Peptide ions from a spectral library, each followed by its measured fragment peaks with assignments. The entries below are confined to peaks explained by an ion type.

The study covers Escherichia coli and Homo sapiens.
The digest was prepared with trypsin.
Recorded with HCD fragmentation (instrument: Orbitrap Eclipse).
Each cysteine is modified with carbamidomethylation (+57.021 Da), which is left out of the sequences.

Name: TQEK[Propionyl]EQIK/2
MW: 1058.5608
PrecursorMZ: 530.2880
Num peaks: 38
84.044 13 immonium E-H2O
84.081 25 immonium K-NH3
86.096 19 immonium L/I
101.071 9 immonium Q
102.055 4 immonium E
129.102 34 y1-H2O
130.086 21 y1-NH3
147.113 40 y1
202.119 7 a2
212.103 11 b2-H2O
213.087 6 b2-NH3
230.114 63 b2
240.098 3 internal QE-H2O
258.109 7 internal QE
260.197 15 y2
296.161 16 internal EK[Propionyl]-H2O
314.171 10 internal EK[Propionyl]
341.147 3 b3-H2O
359.157 6 b3
370.246 6 y3-H2O
371.229 8 y3-NH3
388.256 11 y3
425.204 15 internal EK[Propionyl]E-H2O
442.230 11 internal QEK[Propionyl]
443.214 4 internal EK[Propionyl]E
470.759 23 y7-H2O++
479.763 7 y7++
499.288 9 y4-H2O
517.299 25 y4
521.283 10 parent-H2O++
543.280 6 b4
571.273 8 internal QEK[Propionyl]E
672.322 3 b5
701.419 35 y5
812.451 18 y6-H2O
830.461 100 y6
941.493 10 y7-NH3
958.517 5 y7
Certainty: 90%